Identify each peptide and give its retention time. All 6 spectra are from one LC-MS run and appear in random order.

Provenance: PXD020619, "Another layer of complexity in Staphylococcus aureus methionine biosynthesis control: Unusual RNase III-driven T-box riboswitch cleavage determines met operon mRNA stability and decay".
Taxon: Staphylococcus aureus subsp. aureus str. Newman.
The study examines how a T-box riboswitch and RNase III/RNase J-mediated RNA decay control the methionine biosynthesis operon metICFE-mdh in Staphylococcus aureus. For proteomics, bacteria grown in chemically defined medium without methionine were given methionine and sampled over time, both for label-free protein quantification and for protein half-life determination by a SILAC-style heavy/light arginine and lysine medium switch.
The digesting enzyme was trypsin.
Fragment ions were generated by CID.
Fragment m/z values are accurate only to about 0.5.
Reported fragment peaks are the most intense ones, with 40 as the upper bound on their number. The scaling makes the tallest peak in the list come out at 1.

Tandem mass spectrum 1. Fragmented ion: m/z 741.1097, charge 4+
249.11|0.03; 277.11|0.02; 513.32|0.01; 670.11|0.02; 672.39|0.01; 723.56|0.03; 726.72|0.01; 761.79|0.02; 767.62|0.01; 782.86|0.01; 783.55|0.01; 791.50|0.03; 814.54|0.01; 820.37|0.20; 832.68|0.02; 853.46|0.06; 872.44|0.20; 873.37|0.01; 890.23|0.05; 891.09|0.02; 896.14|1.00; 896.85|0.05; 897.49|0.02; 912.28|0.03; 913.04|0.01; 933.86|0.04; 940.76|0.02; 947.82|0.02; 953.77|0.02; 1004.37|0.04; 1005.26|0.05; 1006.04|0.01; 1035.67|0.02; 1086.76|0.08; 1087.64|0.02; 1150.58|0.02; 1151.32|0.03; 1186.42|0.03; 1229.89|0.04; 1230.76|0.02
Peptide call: YLAGVSAQYESEVVYHNMEK[Label:13C(6)15N(2)]ELEEK[Label:13C(6)15N(2)]
Estimated confidence: 0.99
Ions assigned: 791.50 y6+ | 896.85 y14++ | 940.76 y15++ | 1005.26 y16++ | 1086.76 y17++ | 1150.58 y18++ | 1186.42 y19++ | 1229.89 y20++ | 820.37 y20+++ | 872.44 y22+++ | 896.14 y23+++ | 249.11 a2+
tR = 107.7 min

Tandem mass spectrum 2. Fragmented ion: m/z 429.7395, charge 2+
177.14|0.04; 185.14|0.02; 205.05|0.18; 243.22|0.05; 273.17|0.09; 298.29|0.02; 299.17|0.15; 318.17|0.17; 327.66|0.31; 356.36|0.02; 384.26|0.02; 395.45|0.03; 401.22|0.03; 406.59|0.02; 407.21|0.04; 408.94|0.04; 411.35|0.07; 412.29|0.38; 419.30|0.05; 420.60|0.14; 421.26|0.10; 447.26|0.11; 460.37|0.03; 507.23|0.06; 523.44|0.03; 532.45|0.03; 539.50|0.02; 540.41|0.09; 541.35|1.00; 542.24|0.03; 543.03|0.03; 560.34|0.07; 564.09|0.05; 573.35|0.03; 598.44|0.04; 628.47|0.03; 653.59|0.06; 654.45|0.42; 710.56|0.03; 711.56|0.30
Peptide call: FGIELNR[Label:13C(6)15N(4)]
Estimated confidence: 0.99
Ions assigned: 185.14 y1+ | 299.17 y2+ | 412.29 y3+ | 541.35 y4+ | 654.45 y5+ | 327.66 y5++ | 711.56 y6+ | 356.36 y6++ | 205.05 b2+ | 318.17 b3+ | 447.26 b4+ | 560.34 b5+ | 177.14 a2+ | 419.30 a4+ | 420.60 precursor-H2O++
tR = 69.4 min

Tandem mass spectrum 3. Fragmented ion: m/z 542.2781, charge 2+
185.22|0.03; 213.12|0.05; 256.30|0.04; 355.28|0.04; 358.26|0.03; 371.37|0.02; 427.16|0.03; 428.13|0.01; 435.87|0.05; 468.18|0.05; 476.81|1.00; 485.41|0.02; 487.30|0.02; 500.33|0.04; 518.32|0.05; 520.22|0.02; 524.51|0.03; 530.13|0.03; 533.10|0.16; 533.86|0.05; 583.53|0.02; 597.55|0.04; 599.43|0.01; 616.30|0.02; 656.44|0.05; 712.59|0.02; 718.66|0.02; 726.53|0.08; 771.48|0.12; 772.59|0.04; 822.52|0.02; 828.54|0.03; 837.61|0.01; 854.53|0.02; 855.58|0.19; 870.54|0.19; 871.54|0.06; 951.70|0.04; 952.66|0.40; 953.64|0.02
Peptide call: MPEEELVTK[Label:13C(6)15N(2)]
Estimated confidence: 0.99
Ions assigned: 256.30 y2+ | 355.28 y3+ | 597.55 y5+ | 726.53 y6+ | 855.58 y7+ | 952.66 y8+ | 476.81 y8++ | 358.26 b3+ | 487.30 b4+ | 616.30 b5+ | 828.54 b7+ | 533.10 precursor-H2O++ | 953.64 y8+ M+1
tR = 53.1 min

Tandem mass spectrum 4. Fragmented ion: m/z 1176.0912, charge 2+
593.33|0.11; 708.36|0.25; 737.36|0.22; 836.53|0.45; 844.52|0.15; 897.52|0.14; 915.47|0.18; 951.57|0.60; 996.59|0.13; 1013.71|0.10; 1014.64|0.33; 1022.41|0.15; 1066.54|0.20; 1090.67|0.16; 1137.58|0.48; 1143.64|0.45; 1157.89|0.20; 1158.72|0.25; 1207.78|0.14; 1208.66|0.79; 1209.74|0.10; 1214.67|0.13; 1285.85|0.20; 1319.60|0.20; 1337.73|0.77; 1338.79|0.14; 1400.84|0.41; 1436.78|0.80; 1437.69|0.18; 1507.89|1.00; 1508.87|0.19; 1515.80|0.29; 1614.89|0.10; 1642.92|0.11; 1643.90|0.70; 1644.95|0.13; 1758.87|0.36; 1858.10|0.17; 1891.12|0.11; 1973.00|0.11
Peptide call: GNK[Label:13C(6)15N(2)]ADVDK[Label:13C(6)15N(2)]AVEAADDVYLEFR[Label:13C(6)15N(4)]
Estimated confidence: 0.99
Ions assigned: 737.36 y5+ | 836.53 y6+ | 951.57 y7+ | 1066.54 y8+ | 1137.58 y9+ | 1208.66 y10+ | 1337.73 y11+ | 1436.78 y12+ | 1507.89 y13+ | 1643.90 y14+ | 1758.87 y15+ | 1858.10 y16+ | 1973.00 y17+ | 1090.67 y19++ | 593.33 b6+ | 708.36 b7+ | 844.52 b8+ | 915.47 b9+ | 1014.64 b10+ | 1143.64 b11+ | 1214.67 b12+ | 1285.85 b13+ | 1400.84 b14+ | 1515.80 b15+ | 1614.89 b16+ | 1891.12 b18+ | 1319.60 y11-H2O+ | 1013.71 y18-H2O++ | 897.52 b9-H2O+ | 996.59 b10-H2O+ | 1209.74 y10+ M+1 | 1338.79 y11+ M+1 | 1437.69 y12+ M+1 | 1508.87 y13+ M+1 | 1644.95 y14+ M+1
tR = 109.3 min

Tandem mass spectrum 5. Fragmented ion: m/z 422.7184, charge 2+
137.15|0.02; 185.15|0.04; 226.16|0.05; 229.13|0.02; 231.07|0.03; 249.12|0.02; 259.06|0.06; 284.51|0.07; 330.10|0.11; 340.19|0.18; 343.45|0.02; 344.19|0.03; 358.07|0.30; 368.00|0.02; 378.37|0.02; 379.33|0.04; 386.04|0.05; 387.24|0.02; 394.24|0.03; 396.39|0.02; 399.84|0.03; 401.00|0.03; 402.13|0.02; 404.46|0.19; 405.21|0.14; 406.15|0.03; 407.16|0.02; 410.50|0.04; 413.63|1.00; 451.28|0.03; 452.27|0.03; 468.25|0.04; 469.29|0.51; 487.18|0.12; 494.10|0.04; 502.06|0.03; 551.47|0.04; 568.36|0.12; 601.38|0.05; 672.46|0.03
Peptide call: EFVENAK[Label:13C(6)15N(2)]
Estimated confidence: 0.99
Ions assigned: 226.16 y2+ | 340.19 y3+ | 469.29 y4+ | 568.36 y5+ | 137.15 y1-H2O+ | 451.28 y4-H2O+ | 259.06 b2-H2O+ | 487.18 b4-H2O+ | 601.38 b5-H2O+ | 672.46 b6-H2O+ | 249.12 a2+ | 358.07 b3-H2O+ or y6++ | 413.63 precursor-H2O++
tR = 28.3 min

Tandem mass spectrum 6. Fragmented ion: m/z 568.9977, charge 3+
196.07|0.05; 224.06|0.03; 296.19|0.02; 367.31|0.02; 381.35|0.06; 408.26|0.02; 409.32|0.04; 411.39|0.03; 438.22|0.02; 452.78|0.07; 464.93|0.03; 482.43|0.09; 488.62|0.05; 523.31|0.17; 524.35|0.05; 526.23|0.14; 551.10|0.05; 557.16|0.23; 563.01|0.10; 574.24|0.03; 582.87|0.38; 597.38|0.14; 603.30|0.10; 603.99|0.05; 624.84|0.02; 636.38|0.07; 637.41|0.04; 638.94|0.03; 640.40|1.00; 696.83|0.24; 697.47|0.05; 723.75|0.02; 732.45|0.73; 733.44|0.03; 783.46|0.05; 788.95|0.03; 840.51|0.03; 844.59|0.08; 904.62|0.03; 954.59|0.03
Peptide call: QLAIDLFGNK[Label:13C(6)15N(2)]DALIR[Label:13C(6)15N(4)]
Estimated confidence: 0.99
Ions assigned: 411.39 y3+ | 482.43 y4+ | 597.38 y5+ | 367.31 y6++ | 904.62 y8+ | 452.78 y8++ | 526.23 y9++ | 582.87 y10++ | 640.40 y11++ | 696.83 y12++ | 732.45 y13++ | 788.95 y14++ | 296.19 b3-NH3+ | 408.26 b4-H2O+ | 409.32 b4-NH3+ | 523.31 b5-H2O+ | 636.38 b6-H2O+ | 783.46 b7-H2O+ | 840.51 b8-H2O+ | 954.59 b9-H2O+ | 603.30 b11-H2O++ | 563.01 precursor-H2O+++
tR = 111.5 min